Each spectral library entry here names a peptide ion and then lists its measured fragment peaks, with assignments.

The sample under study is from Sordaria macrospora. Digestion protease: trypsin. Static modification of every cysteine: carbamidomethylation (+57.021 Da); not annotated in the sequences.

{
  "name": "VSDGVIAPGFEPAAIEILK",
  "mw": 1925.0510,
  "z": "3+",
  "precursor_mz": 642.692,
  "ions": [[136.073, 5], [141.102, 11], [147.113, 9, "y1+"], [155.081, 16, "internal PG"], [159.113, 4, "a2+"], [169.097, 13, "b2-H2O+"], [177.101, 5, "internal GF-CO"], [185.128, 4, "internal IA"], [187.107, 5, "b2+"], [205.097, 3, "internal GF"], [226.119, 3, "internal APG"], [240.134, 10, "internal PAA"], [243.133, 5, "internal IE"], [260.089, 6, "internal SDG"], [260.197, 8, "y2+"], [272.124, 7, "internal DGV"], [274.154, 7], [277.118, 6, "internal FE"], [302.150, 17, "internal PGF"], [313.149, 4], [314.170, 4, "internal AIE"], [325.224, 5], [331.161, 9, "a4+"], [334.138, 4, "internal GFE"], [341.144, 6, "b4-H2O+"], [345.190, 5], [351.165, 4], [353.219, 8, "internal PAAI"], [356.218, 3, "internal IEI"], [359.156, 20, "b4+"], [373.281, 5, "y3+"], [385.204, 4], [403.196, 11], [427.255, 3, "internal AIEI"], [427.771, 17, "y8++"], [428.272, 22], [430.231, 4, "a5+"], [431.191, 32, "internal PGFE"], [440.214, 3, "b5-H2O+"], [458.222, 12, "b5+"], [472.241, 9], [474.234, 4], [482.261, 25, "internal PAAIE"], [502.228, 11], [502.321, 10, "y4+"], [525.264, 5], [526.281, 4], [529.259, 7], [543.275, 15], [567.342, 5], [571.307, 8, "b6+"], [595.344, 22, "internal PAAIEI"], [615.410, 13, "y5+"], [686.444, 22, "y6+"], [708.424, 6], [757.485, 23, "y7+"], [796.411, 7, "b9+"], [854.535, 100, "y8+"], [965.564, 4, "y9-H2O+"], [983.569, 6, "y9+"], [984.587, 7], [1070.653, 6], [1187.666, 8, "y11+"], [1285.739, 8]]
}
Reliability: confident

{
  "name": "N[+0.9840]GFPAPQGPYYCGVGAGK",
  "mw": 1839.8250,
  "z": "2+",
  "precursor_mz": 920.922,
  "ions": [[129.102, 8, "y1-H2O+"], [141.102, 11, "internal PA-CO"], [145.061, 4, "a2+"], [147.112, 4, "y1+"], [169.097, 17, "internal PA"], [187.108, 5, "y2-NH3+"], [198.124, 5, "internal PQ-CO"], [204.135, 16, "y2+"], [226.119, 38, "internal PQ"], [245.128, 5, "internal FP"], [275.102, 5], [275.171, 5, "y3+"], [283.141, 10, "internal PQG"], [284.122, 8], [292.129, 11, "a3+"], [316.166, 5, "internal FPA"], [320.124, 13, "b3+"], [332.193, 31, "y4+"], [341.145, 9], [346.140, 8], [389.181, 8, "a4+"], [394.208, 8, "internal PAPQ"], [417.177, 13, "b4+"], [442.209, 5], [460.219, 28, "a5+"], [470.204, 4, "b5-H2O+"], [488.213, 30, "b5+"], [488.283, 13, "y6+"], [543.254, 5, "internal PQGPY"], [648.315, 25, "y7+"], [669.304, 5], [677.317, 52, "y13++"], [677.818, 100], [699.415, 12], [706.318, 7, "internal PQGPYY"], [713.335, 14], [761.363, 7, "y15++"], [761.863, 26], [770.340, 4, "b8+"], [797.330, 4], [811.378, 13, "y8+"], [812.363, 7], [835.396, 9], [867.358, 4], [925.385, 5], [994.446, 6], [1022.439, 11], [1071.497, 37, "y10+"], [1128.515, 87, "y11+"], [1150.504, 7], [1190.533, 5], [1239.547, 12, "y12-NH3+"], [1256.575, 8, "y12+"], [1258.639, 4], [1318.593, 5], [1319.596, 6], [1336.597, 17, "y13-NH3+"], [1336.627, 8], [1353.627, 84, "y13+"], [1354.630, 98, "y13+ isotope"], [1424.672, 5, "y14+"], [1425.664, 20], [1521.712, 7, "y15+"], [1522.715, 13]]
}
Reliability: fairly confident

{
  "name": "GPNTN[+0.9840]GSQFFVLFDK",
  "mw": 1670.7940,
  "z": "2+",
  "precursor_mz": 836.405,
  "ions": [[120.081, 37, "imm F"], [127.086, 56, "a2+"], [129.102, 22, "y1-H2O+"], [130.086, 14, "y1-NH3+"], [136.076, 13], [147.113, 28, "y1+"], [155.081, 34, "b2+"], [169.133, 13], [175.119, 13], [197.128, 12], [212.103, 19, "internal PN"], [216.097, 6, "internal NT"], [226.118, 7], [252.098, 8, "b3-NH3+"], [262.139, 45, "y2+"], [269.124, 18, "b3+"], [313.151, 6, "internal PNT"], [325.151, 14], [338.146, 9], [342.177, 12, "a4+"], [352.161, 17, "b4-H2O+"], [370.172, 20, "b4+"], [409.208, 67, "y3+"], [425.240, 5], [451.228, 5], [485.196, 5, "b5+"], [522.291, 77, "y4+"], [590.288, 5], [621.360, 32, "y5+"], [664.838, 12], [682.277, 10], [702.339, 6, "y12++"], [719.331, 22], [763.374, 10], [768.428, 34, "y6+"], [780.380, 12], [781.361, 14], [818.399, 32], [818.879, 12], [893.458, 6], [894.441, 10], [915.497, 31, "y7+"], [946.461, 11], [947.453, 18], [964.499, 17], [965.512, 21], [966.503, 17], [970.571, 6], [981.586, 9], [982.606, 19], [983.596, 11], [1043.557, 7, "y8+"], [1116.548, 6], [1117.548, 17], [1130.597, 27], [1133.483, 6, "b11-NH3+"], [1187.607, 54, "y10+"], [1232.594, 15], [1302.635, 100, "y11+"], [1385.646, 6], [1403.672, 48, "y12+"], [1499.686, 11], [1517.731, 31, "y13+"], [1653.786, 23]]
}
Reliability: confident

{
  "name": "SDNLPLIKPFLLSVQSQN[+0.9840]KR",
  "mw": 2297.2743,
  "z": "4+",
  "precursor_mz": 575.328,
  "ions": [[159.110, 7], [175.071, 17, "a2+"], [175.119, 16, "y1+"], [183.112, 6, "internal LS-H2O"], [183.149, 21, "internal LP-CO"], [200.139, 26, "internal NL-CO"], [201.123, 3, "internal LS"], [203.066, 32, "b2+"], [211.144, 32, "internal LP"], [217.133, 6, "internal PF-CO"], [228.134, 8, "internal NL"], [230.078, 10, "internal DN"], [242.185, 6, "internal IK"], [245.127, 12, "internal PF"], [251.102, 6], [279.097, 4], [289.113, 6, "a3+"], [299.099, 7, "b3-H2O+"], [303.214, 100, "y2+"], [317.109, 51, "b3+"], [324.228, 14, "internal LPL"], [358.212, 10, "internal PFL"], [367.161, 8], [385.172, 7], [394.123, 12], [402.198, 13, "a4+"], [418.239, 14, "y3+"], [430.195, 12, "b4+"], [452.320, 9, "internal PLIK"], [474.248, 8, "y8++"], [499.293, 3], [546.299, 7, "y4+"], [587.812, 8], [599.390, 4], [633.332, 49, "y5+"], [654.437, 3], [661.364, 3], [684.397, 16], [685.403, 30], [686.422, 4], [709.404, 13], [743.376, 4, "y6-H2O+"], [744.367, 6, "y6-NH3+"], [755.442, 4], [756.434, 8], [761.390, 55, "y6+"], [762.381, 8], [773.433, 10, "y13++"], [809.531, 19], [860.453, 17, "y7+"], [870.462, 4], [871.474, 18], [878.543, 3], [922.612, 11], [930.462, 4, "y8-NH3+"], [935.044, 4, "y16++"], [947.487, 38, "y8+"], [986.505, 6], [991.623, 5], [1009.651, 14], [1060.571, 10, "y9+"], [1108.706, 8], [1173.636, 4], [1417.777, 25, "y12+"]]
}
Reliability: confident